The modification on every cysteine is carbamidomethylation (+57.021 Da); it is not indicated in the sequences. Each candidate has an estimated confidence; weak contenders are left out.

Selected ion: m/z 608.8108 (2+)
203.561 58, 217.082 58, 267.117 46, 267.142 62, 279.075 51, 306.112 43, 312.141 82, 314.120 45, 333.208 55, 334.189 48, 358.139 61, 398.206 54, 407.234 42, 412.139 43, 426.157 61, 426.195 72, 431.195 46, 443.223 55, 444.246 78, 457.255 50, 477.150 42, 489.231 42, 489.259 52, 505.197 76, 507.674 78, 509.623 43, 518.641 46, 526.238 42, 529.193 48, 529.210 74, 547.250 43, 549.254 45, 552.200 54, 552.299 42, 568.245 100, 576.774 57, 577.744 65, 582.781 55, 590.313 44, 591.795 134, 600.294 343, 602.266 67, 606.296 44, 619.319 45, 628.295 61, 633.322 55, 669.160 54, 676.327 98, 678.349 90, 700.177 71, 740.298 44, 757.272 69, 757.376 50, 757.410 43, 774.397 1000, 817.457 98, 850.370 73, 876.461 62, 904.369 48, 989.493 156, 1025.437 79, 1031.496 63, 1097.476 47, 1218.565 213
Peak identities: {"y3": 333.208, "b4-NH3": 426.195, "b4": 443.223, "y4-NH3": 444.246, "y5": 590.313, "p-NH3(2+)": 600.294, "int(PSEQSV)": 628.295, "y7-NH3": 757.376, "y7": 774.397, "y9": 989.493}
Call: LNNTPSEQSVK (very likely)
PTMs: none | Formula: C50H85N15O20 | Calculated monoisotopic mass: 1215.6095 Da | From protein: Intermembrane lipid transfer protein vps1302 (vps1302, O42926) | Protein positions: 803-813 | Organism: Schizosaccharomyces pombe | Precursor neutral mass: 1215.607 Da

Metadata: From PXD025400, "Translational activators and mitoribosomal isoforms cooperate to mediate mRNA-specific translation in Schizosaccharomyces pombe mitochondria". The sample was sourced from Schizosaccharomyces pombe 927. Recorded for this sample: material: mitochondria; extract: anti-cMyc immunoprecipitate. Cleavage enzyme: trypsin. MS used: timsTOF Pro.